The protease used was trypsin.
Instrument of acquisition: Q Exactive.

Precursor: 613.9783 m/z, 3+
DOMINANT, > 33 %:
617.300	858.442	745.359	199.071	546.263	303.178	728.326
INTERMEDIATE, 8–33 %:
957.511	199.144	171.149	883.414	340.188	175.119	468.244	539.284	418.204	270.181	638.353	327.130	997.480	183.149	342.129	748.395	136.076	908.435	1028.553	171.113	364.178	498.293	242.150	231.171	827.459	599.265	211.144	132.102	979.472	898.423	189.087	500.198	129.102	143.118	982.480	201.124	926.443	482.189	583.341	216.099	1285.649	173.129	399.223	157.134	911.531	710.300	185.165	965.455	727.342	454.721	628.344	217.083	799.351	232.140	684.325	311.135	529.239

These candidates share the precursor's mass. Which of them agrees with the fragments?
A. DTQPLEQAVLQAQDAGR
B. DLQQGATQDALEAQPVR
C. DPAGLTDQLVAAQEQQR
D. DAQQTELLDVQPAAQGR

A, that is, DTQPLEQAVLQAQDAGR.

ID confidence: near certain
Peak annotations: 143.118 AV-28 internal, 171.113 AV internal, 175.119 y1, 183.149 PL-28 internal, 189.087 a2, 199.071 b2-18, 211.144 PL internal, 217.083 b2, 232.140 y2, 242.150 LQ internal, 303.178 y3, 327.130 b3-18, 340.188 PLE internal, 364.178 y7-18^2, 418.204 y4, 468.244 QPLE internal, 529.239 y5-17, 539.284 PLEQA internal, 546.263 y5, 617.300 y6, 638.353 PLEQAV internal, 684.325 b6, 727.342 y7-18, 728.326 y7-17, 745.359 y7, 748.395 y14^2, 858.442 y8, 883.414 b8, 957.511 y9, 965.455 b9-17, 982.480 b9, 1028.553 y10, 1285.649 y12